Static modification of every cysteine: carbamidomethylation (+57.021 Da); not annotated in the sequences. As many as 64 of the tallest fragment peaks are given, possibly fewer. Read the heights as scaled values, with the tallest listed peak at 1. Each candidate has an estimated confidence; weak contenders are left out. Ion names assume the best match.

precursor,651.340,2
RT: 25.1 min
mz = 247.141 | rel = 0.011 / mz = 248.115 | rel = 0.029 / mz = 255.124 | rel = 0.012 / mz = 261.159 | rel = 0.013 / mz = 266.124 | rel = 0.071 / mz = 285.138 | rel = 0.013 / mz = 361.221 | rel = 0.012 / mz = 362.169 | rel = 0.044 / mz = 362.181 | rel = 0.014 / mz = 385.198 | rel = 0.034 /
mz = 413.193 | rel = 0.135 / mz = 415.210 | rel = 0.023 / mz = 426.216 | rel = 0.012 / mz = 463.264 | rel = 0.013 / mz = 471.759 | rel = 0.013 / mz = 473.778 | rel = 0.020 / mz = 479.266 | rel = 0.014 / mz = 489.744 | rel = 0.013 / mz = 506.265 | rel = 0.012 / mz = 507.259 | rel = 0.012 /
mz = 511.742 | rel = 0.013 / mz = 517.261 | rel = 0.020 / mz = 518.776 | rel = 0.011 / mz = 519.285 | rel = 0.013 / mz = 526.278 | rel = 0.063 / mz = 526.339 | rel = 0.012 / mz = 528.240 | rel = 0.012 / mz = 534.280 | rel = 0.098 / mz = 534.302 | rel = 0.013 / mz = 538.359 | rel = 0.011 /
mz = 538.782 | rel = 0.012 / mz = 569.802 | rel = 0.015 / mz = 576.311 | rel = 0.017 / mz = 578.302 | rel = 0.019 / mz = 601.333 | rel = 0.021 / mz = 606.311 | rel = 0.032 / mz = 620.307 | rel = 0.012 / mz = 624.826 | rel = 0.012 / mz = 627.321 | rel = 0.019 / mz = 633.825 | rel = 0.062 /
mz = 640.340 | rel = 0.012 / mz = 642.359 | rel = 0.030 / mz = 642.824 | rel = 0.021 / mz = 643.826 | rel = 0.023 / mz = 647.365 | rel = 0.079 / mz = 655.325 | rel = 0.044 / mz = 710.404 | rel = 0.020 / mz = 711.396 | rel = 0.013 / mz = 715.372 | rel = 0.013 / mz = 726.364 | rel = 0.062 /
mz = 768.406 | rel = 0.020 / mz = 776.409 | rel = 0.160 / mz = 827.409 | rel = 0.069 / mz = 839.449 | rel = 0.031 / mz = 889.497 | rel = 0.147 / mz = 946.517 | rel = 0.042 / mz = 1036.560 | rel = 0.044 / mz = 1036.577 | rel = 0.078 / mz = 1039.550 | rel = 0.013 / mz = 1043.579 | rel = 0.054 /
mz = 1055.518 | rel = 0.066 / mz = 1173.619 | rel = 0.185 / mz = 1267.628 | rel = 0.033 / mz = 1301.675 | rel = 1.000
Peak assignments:
m/z 534.280: y4
m/z 647.365: y5
m/z 776.409: y6
m/z 889.497: y7
m/z 1036.560: y8
m/z 518.776: y8++
m/z 1173.619: y9
m/z 266.124: b3
m/z 413.193: b4
m/z 526.278: b5
m/z 655.325: b6
m/z 768.406: b7
m/z 839.449: b8
m/z 517.261: y4-NH3
m/z 578.302: y9-H2O++
m/z 248.115: b3-H2O
m/z 385.198: a4
m/z 627.321: a6
m/z 642.824: prec-NH3++
m/z 1301.675: prec
Peptide call: GAHFIELACKR
Confidence in the match: near certain
PTMs: only the fixed ones | Calculated mass: 1300.6710 Da | Backbone bonds with an ion: 7 of 10 | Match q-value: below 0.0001 | Precursor neutral mass: 1300.665 Da

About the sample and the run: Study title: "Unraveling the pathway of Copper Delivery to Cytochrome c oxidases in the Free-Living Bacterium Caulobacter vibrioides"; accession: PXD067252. The sample material stems from Caulobacter vibrioides NA1000. Recorded for this sample: strain: NA1000; material: whole cells. Cleavage enzyme: trypsin. Data were collected on timsTOF Pro.